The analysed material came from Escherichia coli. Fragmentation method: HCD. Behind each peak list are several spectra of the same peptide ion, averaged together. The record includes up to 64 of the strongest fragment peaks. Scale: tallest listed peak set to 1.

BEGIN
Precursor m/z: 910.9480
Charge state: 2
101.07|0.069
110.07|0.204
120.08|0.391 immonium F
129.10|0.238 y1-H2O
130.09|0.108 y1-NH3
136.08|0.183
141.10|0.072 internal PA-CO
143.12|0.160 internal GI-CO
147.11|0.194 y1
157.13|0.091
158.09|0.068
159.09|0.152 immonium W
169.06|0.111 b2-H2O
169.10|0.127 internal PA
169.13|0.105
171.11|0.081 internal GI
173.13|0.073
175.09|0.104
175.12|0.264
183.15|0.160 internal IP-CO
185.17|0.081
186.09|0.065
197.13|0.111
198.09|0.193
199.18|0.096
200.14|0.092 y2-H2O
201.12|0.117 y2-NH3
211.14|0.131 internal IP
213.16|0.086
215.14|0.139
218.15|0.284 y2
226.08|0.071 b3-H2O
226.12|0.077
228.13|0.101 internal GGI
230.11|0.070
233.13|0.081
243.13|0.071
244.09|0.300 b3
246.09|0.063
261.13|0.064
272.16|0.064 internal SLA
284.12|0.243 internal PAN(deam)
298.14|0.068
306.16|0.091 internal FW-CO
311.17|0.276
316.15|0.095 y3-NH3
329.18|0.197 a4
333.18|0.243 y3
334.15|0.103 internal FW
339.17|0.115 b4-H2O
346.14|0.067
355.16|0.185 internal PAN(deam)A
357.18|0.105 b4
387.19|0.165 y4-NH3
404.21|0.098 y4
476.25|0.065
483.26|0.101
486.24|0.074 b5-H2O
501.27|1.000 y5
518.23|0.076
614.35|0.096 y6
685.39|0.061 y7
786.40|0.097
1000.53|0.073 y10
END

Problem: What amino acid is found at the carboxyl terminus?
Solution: Lysine, symbol K.

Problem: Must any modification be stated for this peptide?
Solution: Yes. Modification list: deamidation on N15.

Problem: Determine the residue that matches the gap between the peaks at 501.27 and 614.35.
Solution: The two peaks differ by 113.08; this matches leucine or isoleucine (L/I), residue mass 113.08.

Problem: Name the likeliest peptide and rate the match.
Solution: EGGIFWMDSLAIPAN(deam)AK
Confidence: 99%
Runners-up: none close

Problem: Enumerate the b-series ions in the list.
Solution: b3 and b4.

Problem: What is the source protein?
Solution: Spermidine/putrescine-binding periplasmic protein (potD, P0AFK9), residues 250 to 266.

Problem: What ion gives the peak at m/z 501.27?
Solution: The peak at m/z 501.27 is y5: the last 5 residues (PANAK), charge 1+.